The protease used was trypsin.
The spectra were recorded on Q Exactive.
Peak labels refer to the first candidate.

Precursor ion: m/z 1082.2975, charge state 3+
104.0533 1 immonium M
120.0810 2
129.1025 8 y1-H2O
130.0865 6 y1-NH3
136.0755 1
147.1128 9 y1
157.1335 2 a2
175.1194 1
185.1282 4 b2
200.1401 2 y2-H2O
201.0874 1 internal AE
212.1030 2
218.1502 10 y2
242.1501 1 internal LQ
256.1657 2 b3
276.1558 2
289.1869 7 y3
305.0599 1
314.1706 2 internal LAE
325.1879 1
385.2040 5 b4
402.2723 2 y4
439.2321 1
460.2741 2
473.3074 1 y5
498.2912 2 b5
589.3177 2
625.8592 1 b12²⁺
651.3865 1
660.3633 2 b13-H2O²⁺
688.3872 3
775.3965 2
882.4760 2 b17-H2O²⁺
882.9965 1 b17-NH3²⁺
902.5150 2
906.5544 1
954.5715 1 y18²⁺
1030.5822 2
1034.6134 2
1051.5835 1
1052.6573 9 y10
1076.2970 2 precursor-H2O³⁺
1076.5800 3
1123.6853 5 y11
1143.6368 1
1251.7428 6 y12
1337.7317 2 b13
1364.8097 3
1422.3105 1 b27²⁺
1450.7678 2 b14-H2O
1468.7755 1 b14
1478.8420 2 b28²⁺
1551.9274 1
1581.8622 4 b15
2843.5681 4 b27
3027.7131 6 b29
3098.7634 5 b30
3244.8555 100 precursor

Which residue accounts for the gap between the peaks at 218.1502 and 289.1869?
The spacing of 71.0367 matches alanine (A), whose residue mass is 71.0371.

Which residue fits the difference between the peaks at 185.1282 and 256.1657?
The residue mass of alanine (A) is 71.0371, which matches the gap of 71.0375.

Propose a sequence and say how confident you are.
ALAELPSREGLLSMLLSVLQAPVRNLALAAK
Chance of being right: 0.99

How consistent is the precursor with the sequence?
Using the theoretical m/z of 1082.2986, one obtains an error of -1.1 ppm.